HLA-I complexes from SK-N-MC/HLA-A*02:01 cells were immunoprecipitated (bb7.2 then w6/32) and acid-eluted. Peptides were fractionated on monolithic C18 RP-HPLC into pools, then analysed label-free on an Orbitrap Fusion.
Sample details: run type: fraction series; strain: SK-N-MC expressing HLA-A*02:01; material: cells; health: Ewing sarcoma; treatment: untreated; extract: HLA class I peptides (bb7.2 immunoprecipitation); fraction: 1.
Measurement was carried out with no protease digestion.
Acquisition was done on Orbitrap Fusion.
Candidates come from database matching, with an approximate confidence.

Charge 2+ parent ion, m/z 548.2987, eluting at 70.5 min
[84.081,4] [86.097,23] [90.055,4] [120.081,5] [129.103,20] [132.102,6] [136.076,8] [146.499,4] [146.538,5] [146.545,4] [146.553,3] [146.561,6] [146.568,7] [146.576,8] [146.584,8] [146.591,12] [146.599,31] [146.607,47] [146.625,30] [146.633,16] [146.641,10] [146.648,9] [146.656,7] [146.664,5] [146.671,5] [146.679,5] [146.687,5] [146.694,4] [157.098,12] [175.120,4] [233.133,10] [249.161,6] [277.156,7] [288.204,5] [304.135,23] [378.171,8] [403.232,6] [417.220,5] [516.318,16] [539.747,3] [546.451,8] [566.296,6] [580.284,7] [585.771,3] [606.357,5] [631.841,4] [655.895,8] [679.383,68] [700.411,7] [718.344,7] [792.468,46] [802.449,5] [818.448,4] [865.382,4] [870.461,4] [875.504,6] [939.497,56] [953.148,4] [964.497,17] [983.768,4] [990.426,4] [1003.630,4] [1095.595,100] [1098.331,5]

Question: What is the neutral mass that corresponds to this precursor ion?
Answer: 1094.583 Da, from (m/z − 1.00728) × 2.

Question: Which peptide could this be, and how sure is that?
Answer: GVM[+15.9949]IYIDRI, high

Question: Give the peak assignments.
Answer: 86.10 immonium L/I; 129.10 a2; 132.10 y1; 136.08 immonium Y; 157.10 b2; 249.16 int IY-CO; 277.16 int IY; 288.20 y2; 304.14 b3; 403.23 y3; 417.22 b4; 516.32 y4; 580.28 b5; 679.38 y5; 792.47 y6; 875.50 y7-CH4SO; 939.50 y7; 964.50 b8; 1095.60 precursor